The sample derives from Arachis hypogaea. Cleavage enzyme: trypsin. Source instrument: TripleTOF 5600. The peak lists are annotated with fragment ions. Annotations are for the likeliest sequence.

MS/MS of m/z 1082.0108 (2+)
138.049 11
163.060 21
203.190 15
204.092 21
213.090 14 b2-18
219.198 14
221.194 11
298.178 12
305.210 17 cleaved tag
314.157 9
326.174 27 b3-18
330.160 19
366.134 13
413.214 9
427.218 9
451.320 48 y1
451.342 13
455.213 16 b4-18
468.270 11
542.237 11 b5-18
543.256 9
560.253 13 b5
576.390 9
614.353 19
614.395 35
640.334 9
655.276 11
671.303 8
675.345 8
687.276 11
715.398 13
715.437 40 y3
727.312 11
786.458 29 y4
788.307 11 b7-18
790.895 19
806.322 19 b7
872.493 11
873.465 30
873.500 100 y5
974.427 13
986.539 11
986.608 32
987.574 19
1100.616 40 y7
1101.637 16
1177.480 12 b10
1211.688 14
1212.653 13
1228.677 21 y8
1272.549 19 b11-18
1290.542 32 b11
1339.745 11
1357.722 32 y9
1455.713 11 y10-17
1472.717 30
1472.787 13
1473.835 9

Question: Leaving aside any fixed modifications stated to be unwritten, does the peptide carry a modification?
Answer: Yes: an iTRAQ 8-plex tag on K16.

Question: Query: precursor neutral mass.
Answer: Using (m/z − 1.00728) × 2, the mass is 2162.007 Da.

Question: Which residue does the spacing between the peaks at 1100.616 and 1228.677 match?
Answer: Peak-to-peak difference 128.061; matches glutamine (Q), residue mass 128.059.

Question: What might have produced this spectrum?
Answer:
1. ETIESMDEQNLSATYK(+304.21) 99%

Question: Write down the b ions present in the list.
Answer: b5, b7, b10 and b11.

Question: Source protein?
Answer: Bet v I/Major latex protein domain-containing protein (Ahy_A08g040421, A0A445BZ50), residues 72 to 87.

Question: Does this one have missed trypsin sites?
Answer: None.

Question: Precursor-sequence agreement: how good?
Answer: The theoretical value, m/z 1082.0251, yields a relative error of -13.2 ppm.